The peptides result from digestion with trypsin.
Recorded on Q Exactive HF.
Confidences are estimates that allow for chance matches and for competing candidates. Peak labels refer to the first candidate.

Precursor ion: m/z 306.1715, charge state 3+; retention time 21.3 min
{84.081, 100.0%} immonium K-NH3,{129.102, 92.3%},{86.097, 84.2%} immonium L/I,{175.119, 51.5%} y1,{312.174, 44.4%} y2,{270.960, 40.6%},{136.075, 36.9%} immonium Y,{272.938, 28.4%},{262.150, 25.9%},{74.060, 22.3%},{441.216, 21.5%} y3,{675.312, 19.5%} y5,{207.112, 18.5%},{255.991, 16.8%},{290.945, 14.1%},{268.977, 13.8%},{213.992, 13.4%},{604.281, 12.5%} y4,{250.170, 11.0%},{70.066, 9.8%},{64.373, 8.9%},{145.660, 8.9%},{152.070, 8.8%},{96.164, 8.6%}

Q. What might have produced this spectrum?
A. LKAYEHR
Estimated confidence: 98%
Next best: none

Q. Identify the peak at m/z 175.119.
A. Peak at m/z 175.119, assigned y1: the last residue (R), charge 1+.

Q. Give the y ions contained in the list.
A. y1, y2, y3, y4 and y5.

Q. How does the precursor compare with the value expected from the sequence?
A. Calculated m/z: 306.1715; error: 0.0 ppm.

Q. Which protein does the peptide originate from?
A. Small ribosomal subunit protein uS10 (rpsJ, Q04MN7, Streptococcus pneumoniae), residues 10 to 16.